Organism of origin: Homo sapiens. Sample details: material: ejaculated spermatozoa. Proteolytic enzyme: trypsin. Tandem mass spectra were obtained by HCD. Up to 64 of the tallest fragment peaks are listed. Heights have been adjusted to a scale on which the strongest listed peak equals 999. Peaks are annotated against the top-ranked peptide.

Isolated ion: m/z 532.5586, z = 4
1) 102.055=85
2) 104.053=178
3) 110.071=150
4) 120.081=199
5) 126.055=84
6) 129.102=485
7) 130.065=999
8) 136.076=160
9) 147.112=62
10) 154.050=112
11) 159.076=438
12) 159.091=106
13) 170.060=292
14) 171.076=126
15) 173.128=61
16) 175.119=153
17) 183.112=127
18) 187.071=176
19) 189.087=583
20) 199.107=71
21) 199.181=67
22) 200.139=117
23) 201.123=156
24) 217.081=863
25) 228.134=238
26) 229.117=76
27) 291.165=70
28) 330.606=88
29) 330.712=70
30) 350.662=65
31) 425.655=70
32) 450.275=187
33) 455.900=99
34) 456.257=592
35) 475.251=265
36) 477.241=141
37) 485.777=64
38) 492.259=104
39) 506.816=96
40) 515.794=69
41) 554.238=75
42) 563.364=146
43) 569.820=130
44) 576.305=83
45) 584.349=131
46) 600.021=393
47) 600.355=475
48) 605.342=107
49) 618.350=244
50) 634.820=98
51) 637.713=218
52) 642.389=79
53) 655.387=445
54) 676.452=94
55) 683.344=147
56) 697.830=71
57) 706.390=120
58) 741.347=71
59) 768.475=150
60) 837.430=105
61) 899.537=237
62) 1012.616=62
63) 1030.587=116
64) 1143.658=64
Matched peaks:
102.055 → immonium E
104.053 → immonium M
175.119 → y1
189.087 → a2
217.081 → b2
456.257 → y4
485.777 → y9(2+)
563.364 → internal-PIRPV
569.820 → y11(2+)
584.349 → y5
600.021 → y17(3+)
600.355 → y17(3+) 13C
618.350 → y12(2+)
637.713 → y18(3+)
655.387 → y6
768.475 → y7
899.537 → y17(2+)
Proposed sequence: SELPIRPVPPAAMIAKPSPR (prob. 99%)
Modifications: none | Chemical formula: C96H163N27O25S | Share of listed intensity explained: 42% | Cleavages seen: 10 of 19 | Species: Homo sapiens | Stretches of unproven order: S1-E2, P4-V8, P10-A11, A12-M13, P17-P19